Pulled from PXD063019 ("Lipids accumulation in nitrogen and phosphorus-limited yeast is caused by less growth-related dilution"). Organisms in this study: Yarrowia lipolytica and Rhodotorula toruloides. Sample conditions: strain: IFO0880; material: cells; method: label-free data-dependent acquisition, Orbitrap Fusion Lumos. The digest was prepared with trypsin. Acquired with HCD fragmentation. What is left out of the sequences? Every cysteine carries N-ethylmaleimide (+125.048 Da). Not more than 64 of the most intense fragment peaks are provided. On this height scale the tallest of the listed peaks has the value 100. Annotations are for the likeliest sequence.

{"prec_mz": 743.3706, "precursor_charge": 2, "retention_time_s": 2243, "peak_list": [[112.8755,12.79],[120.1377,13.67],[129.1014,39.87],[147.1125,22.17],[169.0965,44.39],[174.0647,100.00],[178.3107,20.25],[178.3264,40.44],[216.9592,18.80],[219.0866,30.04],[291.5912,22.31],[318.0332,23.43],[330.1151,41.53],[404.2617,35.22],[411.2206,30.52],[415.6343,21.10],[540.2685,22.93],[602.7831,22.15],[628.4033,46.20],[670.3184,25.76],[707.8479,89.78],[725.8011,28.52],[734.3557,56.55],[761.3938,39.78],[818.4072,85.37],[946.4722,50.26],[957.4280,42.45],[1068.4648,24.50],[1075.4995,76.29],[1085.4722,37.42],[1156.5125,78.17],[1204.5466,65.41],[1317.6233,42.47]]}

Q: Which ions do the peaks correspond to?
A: 129.1014 = y1-H2O, 147.1125 = y1, 169.0965 = b2, 404.2617 = y3, 411.2206 = b4, 540.2685 = b5, 602.7831 = y10²⁺, 670.3184 = b12²⁺, 707.8479 = y12²⁺, 734.3557 = p-H2O²⁺, 761.3938 = y6, 818.4072 = y7, 946.4722 = y8, 1075.4995 = y9, 1204.5466 = y10, 1317.6233 = y11

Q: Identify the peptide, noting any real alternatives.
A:
#1 APLEEQGPMETRK (99%)